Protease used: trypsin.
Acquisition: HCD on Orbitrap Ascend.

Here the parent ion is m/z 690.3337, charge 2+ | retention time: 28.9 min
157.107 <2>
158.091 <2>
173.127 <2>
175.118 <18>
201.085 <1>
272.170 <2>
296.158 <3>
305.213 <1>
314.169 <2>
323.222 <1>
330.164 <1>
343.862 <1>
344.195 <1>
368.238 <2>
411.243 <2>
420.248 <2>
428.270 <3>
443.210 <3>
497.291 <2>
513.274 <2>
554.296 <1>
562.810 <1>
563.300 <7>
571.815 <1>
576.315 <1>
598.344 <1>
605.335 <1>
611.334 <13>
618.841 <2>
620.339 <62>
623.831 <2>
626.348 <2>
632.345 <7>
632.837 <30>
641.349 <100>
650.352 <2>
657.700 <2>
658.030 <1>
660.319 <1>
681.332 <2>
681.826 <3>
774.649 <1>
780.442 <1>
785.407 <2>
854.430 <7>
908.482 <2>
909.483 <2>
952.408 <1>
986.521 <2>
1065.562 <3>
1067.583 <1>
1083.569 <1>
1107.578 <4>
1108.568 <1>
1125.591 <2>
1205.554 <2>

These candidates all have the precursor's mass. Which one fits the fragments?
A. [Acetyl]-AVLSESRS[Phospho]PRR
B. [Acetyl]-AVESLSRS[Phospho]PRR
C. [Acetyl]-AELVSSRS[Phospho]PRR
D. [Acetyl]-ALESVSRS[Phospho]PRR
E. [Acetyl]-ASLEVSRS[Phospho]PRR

The answer is E. Matches (b and y ions) = 5 for A, 5 for B, 5 for C, 6 for D and 8 for E.

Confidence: almost certain
Annotation: p-H3PO4^2+ (641.349) | y1 (175.118) | b8-H3PO4 (854.430) | b10-H3PO4 (1107.578) | p-NH3^2+ (681.826) | b4 (443.210) | b3-H2O (296.158) | y3 (428.270) | b10 (1205.554) | b3 (314.169) | b7 (785.407) | y1-H2O (157.107) | y3-NH3 (411.243) | y1-NH3 (158.091) | y4-H3PO4 (497.291) | p-H2O^2+ (681.332) | y7-H3PO4^2+ (420.248) | b2 (201.085) | b10-H3PO4^2+ (554.296) | b8 (952.408) | internal-SLE (330.164)